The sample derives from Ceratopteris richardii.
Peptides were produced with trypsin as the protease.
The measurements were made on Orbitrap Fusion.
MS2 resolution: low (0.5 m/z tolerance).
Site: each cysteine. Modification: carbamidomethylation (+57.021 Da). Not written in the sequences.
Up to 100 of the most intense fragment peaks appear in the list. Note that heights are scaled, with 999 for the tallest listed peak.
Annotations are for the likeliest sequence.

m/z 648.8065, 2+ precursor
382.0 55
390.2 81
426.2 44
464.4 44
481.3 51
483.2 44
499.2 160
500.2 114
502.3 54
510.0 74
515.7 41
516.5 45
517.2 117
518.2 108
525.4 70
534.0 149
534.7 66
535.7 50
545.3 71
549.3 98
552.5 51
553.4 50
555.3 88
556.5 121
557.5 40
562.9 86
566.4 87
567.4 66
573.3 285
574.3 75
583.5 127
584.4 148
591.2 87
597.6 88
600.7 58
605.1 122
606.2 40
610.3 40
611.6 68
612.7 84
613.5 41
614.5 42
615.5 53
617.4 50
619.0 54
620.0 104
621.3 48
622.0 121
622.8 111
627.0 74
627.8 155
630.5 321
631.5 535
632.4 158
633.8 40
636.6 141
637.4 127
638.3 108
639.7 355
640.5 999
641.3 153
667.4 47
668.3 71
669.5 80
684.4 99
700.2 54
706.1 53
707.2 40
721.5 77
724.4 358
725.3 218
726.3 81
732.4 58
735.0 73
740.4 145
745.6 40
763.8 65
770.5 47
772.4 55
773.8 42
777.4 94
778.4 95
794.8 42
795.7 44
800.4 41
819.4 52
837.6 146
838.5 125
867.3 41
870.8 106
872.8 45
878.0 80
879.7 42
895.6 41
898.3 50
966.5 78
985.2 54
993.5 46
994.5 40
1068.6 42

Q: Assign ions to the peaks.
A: 566.4 y4; 667.4 y5 +T; 724.4 y6 +G; 837.6 y7 +I; 966.5 y8 +E; 573.3 b6; 630.5 b7 +G; 993.5 b10 +TYV; 549.3 y4-NH3; 555.3 b6-H2O; 639.7 precursor-H2O²⁺; 574.3 b6 iso1; 725.3 y6 iso1

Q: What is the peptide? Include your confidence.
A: GGSEEIGTYVER, 99%

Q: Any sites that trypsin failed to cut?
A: The peptide contains none.

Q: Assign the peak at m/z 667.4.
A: At m/z 667.4: y5, corresponding to the last 5 residues (TYVER), charge 1+.

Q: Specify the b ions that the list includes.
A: b6, b7 and b10.

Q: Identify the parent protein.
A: NADH dehydrogenase [ubiquinone] iron-sulfur protein 1, mitochondrial (KP509_13G023200, A0A8T2TEC5), residues 284 to 295.